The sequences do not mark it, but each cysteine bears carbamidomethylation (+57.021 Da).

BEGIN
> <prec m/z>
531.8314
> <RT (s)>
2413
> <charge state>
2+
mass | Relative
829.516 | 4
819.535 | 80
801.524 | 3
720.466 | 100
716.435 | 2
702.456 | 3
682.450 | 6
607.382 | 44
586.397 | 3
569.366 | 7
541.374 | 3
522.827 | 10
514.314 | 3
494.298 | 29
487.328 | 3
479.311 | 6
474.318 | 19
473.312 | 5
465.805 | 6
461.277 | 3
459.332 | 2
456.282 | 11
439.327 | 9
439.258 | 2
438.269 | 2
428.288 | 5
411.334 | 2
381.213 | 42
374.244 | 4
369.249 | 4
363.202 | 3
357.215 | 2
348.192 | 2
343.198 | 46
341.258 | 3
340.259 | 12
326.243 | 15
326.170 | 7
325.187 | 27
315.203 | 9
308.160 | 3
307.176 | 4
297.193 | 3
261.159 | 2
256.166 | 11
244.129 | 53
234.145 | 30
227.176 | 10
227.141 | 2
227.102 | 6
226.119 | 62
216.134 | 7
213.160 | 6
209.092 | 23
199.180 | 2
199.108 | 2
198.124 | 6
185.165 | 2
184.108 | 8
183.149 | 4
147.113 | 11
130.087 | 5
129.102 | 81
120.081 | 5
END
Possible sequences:
#1 DKVILLFSK (confidence 99%)
Chemical formula: C51H87N11O13
Mass error: -0.2 ppm
Precursor neutral mass: 1061.648 Da
Peak assignments: F immonium 120.081 | y_1-H2O 129.102 | y_1-NH3 130.087 | y_1 147.113 | int. VI-CO 185.165 | int. IL-CO 199.180 | int. VI 213.160 | a_2 216.134 | b_2-H2O 226.119 | b_2-NH3 227.102 | int. IL 227.176 | y_2 234.145 | b_2 244.129 | int. LF 261.159 | a_3 315.203 | b_3-H2O 325.187 | b_3-NH3 326.170 | int. VIL 326.243 | int. ILL 340.259 | int. KVI 341.258 | b_3 343.198 | int. LFS 348.192 | y_3-H2O 363.202 | int. LLF 374.244 | y_3 381.213 | a_4 428.288 | b_4-H2O 438.269 | b_4-NH3 439.258 | int. VILL 439.327 | b_4 456.282 | int. LLFS 461.277 | y_8-NH3++ 465.805 | y_8++ 474.318 | int. ILLF 487.328 | y_4 494.298 | precursor-H2O++ 522.827 | a_5 541.374 | b_5 569.366 | y_5 607.382 | b_6 682.450 | y_6-H2O 702.456 | y_6 720.466 | y_7-H2O 801.524 | y_7 819.535 | b_7 829.516

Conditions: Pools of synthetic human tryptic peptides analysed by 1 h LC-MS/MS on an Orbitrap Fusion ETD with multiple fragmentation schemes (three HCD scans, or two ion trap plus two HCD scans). Experimental condition: run type: standard. Fragmentation by HCD. Material: synthetic peptides.